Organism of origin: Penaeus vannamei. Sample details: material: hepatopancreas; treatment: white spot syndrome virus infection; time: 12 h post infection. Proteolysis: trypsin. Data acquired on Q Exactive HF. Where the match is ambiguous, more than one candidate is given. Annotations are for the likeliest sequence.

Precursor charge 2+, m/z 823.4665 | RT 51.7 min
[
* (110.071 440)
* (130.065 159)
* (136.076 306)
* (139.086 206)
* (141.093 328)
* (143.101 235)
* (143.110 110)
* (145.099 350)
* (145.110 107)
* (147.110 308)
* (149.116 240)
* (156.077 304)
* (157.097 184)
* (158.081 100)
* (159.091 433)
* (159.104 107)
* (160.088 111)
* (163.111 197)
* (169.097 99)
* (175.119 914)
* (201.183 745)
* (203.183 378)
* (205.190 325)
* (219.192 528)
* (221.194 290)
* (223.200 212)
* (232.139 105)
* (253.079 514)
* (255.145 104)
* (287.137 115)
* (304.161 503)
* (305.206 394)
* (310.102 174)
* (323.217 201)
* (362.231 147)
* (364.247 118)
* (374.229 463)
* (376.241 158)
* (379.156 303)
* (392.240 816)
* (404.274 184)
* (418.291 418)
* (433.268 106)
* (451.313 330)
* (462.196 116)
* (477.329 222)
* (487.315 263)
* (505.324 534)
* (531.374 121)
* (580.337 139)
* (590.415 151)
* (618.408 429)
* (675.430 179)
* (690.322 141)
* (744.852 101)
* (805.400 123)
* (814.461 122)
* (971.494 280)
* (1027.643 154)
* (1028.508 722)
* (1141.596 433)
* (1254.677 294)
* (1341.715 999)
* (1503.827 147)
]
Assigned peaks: 175.119 [y1 +R]; 304.161 [y2 +E]; 690.322 [y5 +AWE]; 971.494 [y8 +PAL]; 1028.508 [y9 +G]; 1141.596 [y10 +L]; 1254.677 [y11 +L]; 392.240 [b1 +[+304.2054]-S]; 505.324 [b2 +L]; 618.408 [b3 +L]; 675.430 [b4 +G]; 1027.643 [b8]; 287.137 [y2-NH3]; 487.315 [b2-H2O]; 364.247 [a1]; 477.329 [a2]; 590.415 [a3]; 814.461 [precursor-H2O^2+]; 159.091 [imm. W]
Match: [+304.2054]-SLLGPALAWEER
Reliability: almost certain
Mods: an iTRAQ 8-plex tag on the N-terminus
Bonds covered: 8 of 11
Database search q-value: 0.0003
Source protein: Putative Niemann-Pick C1 protein isoform X4 (C7M84_009795, A0A3R7QPB7)
Protein positions: 530-541
Observed mass: 1644.918 Da
Residues the ladder does not order: P5-L7, W9-E10